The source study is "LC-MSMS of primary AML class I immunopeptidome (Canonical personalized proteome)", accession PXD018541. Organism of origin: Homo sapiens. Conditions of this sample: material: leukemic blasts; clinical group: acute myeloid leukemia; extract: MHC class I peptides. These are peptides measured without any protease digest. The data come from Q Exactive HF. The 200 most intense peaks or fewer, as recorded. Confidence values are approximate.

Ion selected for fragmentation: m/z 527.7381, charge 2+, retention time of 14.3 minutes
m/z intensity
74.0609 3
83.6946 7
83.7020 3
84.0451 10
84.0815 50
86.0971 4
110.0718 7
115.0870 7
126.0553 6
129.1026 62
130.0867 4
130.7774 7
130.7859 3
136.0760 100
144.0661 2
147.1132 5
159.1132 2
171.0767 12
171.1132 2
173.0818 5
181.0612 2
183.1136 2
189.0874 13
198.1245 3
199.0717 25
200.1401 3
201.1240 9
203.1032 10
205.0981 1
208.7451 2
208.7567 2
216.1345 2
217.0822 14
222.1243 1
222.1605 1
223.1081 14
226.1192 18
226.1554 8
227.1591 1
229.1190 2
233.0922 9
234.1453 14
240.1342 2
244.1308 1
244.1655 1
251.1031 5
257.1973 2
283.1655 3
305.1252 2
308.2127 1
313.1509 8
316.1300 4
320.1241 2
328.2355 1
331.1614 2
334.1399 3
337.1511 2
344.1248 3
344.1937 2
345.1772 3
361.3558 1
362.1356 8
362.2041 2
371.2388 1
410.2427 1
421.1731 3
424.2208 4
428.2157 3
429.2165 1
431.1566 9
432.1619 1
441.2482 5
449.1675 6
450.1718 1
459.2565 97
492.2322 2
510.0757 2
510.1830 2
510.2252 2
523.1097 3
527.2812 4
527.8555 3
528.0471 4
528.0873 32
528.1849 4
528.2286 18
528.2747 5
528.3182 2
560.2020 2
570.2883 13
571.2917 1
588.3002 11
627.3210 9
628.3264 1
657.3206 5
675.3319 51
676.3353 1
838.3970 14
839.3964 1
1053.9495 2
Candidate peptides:
1. ESYSEPQSK, probability 99%
PTMs: none
Calculated monoisotopic mass: 1053.4615 Da
Precursor mass error: +0.2 ppm
Matched intensity: 69%
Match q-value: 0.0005
Organism: Homo sapiens
Measured neutral mass: 1053.462 Da
Order not shown by the fragments: E1-S2
Peak labels: {"147.1132": "y1", "234.1453": "y2", "362.2041": "y3", "459.2565": "y4", "588.3002": "y5", "675.3319": "y6", "838.3970": "y7", "217.0822": "b2", "129.1026": "y1-H2O", "130.0867": "y1-NH3", "216.1345": "y2-H2O", "344.1937": "y3-H2O", "345.1772": "y3-NH3", "441.2482": "y4-H2O", "570.2883": "y5-H2O", "657.3206": "y6-H2O", "199.0717": "b2-H2O", "362.1356": "b3-H2O", "449.1675": "b4-H2O", "189.0874": "a2", "198.1245": "internal PQ-CO", "223.1081": "internal SY-CO", "226.1192": "internal PQ", "233.0922": "internal SY-H2O", "251.1031": "internal SY", "313.1509": "internal PQS", "84.0451": "immonium E-H2O", "84.0815": "immonium K-NH3", "136.0760": "immonium Y", "450.1718": "b4-H2O iso1", "571.2917": "y5-H2O iso1", "676.3353": "y6 iso1", "839.3964": "y7 iso1"}